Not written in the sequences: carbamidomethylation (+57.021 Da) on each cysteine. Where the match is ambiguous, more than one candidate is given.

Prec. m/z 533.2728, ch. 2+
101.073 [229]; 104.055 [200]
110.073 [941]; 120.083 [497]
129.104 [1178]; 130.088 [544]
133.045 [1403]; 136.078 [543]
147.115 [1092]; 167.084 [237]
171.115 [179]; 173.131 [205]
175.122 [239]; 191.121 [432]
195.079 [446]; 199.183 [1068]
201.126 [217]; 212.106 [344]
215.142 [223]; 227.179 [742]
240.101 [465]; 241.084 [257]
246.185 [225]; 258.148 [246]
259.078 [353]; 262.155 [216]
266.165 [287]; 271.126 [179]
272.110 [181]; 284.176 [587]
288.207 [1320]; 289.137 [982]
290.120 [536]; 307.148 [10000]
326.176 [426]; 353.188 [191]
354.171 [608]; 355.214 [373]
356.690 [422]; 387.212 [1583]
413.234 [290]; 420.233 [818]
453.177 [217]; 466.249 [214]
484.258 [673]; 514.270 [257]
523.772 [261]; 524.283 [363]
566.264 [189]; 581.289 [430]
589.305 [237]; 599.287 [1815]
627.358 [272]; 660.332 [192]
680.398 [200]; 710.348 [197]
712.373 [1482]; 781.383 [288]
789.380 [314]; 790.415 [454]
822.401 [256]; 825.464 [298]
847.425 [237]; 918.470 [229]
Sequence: (pyro)-QEILDEAHK (prob. 0.99)
Chemical formula: C46H72N12O17; Precursor error: +16.1 ppm; Matched intensity: 29%; Bonds covered: 7 of 8; Organism: Carnobacterium divergens; Precursor neutral mass: 1064.531 Da
Matched peaks:
101.073,imm. Q
110.073,imm. H
129.104,y1-H2O
130.088,y1-NH3
147.115,y1
241.084,b2
266.165,y2-H2O
284.176,y2
326.176,a3
354.171,b3
355.214,y3
356.690,y6^2+
413.234,y7^2+
453.177,int(DEAH)
466.249,y4-H2O
484.258,y4
599.287,y5
712.373,y6
825.464,y7

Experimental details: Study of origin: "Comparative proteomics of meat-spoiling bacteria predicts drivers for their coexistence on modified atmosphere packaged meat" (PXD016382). Experimental condition: material: bacterial cells; medium: meat simulation medium; time: exponential growth phase. Digestion of the proteins employed trypsin. Note that the data were acquired on Q Exactive HF-X with HCD fragmentation.